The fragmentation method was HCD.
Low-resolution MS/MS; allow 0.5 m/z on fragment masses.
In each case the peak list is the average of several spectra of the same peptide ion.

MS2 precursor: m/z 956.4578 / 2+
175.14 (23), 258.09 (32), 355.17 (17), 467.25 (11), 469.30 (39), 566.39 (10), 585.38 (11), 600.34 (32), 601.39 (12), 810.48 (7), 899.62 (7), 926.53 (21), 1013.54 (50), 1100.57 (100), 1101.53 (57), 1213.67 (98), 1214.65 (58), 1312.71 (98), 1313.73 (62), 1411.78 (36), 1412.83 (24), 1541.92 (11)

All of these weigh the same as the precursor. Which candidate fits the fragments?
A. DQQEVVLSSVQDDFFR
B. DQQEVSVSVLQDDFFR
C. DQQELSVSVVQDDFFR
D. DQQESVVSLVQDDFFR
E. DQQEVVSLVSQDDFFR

The answer is A. Matched fragment ions of the b and y series: 10 for A, 6 for B, 5 for C, 5 for D and 8 for E.

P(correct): 99%
Annotated peaks: {"175.14": "y(1)", "355.17": "b(3)-NH3", "469.30": "y(3)", "566.39": "y(4)-H2O", "600.34": "b(5)", "601.39": "b(5) iso1", "810.48": "y(6)-NH3", "899.62": "b(8)", "926.53": "y(7)", "1013.54": "y(8)", "1100.57": "y(9)", "1101.53": "y(9) iso1", "1213.67": "y(10)", "1214.65": "y(10) iso1", "1312.71": "y(11)", "1313.73": "y(11) iso1", "1411.78": "y(12)", "1412.83": "y(12) iso1"}